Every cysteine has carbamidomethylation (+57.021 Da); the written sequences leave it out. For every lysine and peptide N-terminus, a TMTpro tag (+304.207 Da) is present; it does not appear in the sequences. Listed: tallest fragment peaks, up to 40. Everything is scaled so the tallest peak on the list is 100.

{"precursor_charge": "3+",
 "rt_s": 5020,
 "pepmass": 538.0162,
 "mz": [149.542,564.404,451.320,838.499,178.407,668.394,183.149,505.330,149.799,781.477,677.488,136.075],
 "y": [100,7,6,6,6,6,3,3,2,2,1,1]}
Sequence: SLYLGPILK 99%
Mods: only the fixed ones
Chemical formula: C65[13C]14H132N12[15N]4O18
Cleavages seen: 7 of 8
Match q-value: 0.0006
Organism: Homo sapiens
Peptide ends: one end was not made by the enzyme
Fragment assignments:
451.320: y1
564.404: y2
677.488: y3
505.330: b2
668.394: b3
781.477: b4
838.499: b5
136.075: immonium Y

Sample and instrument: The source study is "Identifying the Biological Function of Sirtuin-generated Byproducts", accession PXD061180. The specimen is from Homo sapiens. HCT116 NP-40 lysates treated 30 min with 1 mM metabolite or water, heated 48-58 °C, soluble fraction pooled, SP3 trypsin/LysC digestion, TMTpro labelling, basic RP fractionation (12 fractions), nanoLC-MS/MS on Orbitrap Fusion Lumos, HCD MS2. Recorded for this sample: strain: HCT116; material: cell lysate; extract: soluble fraction after 48-58 °C heat gradient; multiplexed treatments: water control, O-acetyl-ADP-ribose, ADP-ribose, nicotinamide, NAD, AMP (1 mM each). Proteins were subjected to digestion with trypsin. The spectra come from Orbitrap Fusion Lumos, and fragmentation was by HCD.